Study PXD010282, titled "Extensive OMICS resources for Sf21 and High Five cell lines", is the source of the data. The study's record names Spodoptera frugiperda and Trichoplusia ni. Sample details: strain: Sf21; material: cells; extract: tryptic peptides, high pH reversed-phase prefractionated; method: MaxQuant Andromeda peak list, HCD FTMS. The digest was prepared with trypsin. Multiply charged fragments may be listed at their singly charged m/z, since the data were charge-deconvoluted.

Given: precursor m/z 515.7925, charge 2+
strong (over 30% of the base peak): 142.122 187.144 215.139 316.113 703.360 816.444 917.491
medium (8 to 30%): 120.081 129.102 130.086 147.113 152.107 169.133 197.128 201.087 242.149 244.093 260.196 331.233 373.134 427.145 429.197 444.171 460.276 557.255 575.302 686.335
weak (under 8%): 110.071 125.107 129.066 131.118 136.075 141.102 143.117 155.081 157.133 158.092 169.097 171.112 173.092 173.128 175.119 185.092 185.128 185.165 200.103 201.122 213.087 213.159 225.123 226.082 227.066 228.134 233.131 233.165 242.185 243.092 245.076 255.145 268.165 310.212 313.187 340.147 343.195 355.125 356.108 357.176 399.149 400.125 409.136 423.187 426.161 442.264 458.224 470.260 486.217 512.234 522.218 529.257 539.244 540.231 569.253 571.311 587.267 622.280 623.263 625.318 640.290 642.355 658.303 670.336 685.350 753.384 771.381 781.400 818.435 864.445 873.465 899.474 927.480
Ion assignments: 147.113 -> y1 | 260.196 -> y2 | 331.233 -> y3 | 460.276 -> y4 | 575.302 -> y5 | 703.360 -> y6 | 816.444 -> y7 | 917.491 -> y8 | 215.139 -> b2 | 571.311 -> b5 | 771.381 -> b7 | 129.102 -> y1-18 | 130.086 -> y1-17 | 242.185 -> y2-18 | 442.264 -> y4-18 | 685.350 -> y6-18 | 686.335 -> y6-17 | 899.474 -> y8-18 | 197.128 -> b2-18 | 310.212 -> b3-18 | 187.144 -> a2 | 157.133 -> internal-AI-28 | 173.092 -> internal-EA-28 | 185.128 -> internal-AI | 201.087 -> internal-EA | 227.066 -> internal-DE-18 | 242.149 -> internal-LQ | 244.093 -> internal-QD | 245.076 -> internal-DE | 316.113 -> internal-DEA | 343.195 -> internal-TLQ | 355.125 -> internal-QDE-18 | 357.176 -> internal-LQD | 373.134 -> internal-QDE | 429.197 -> internal-DEAI | 444.171 -> internal-QDEA | 458.224 -> internal-TLQD | 486.217 -> internal-LQDE
Putative peptide: ITLQDEAIK
Estimated confidence: almost certain, 99%
Runners-up: n/a
Chemical formula: C45H79N11O16
Precursor error: -0.2 ppm
Intensity explained: 71%
Bonds covered: 8 of 8
Measured neutral mass: 1029.570 Da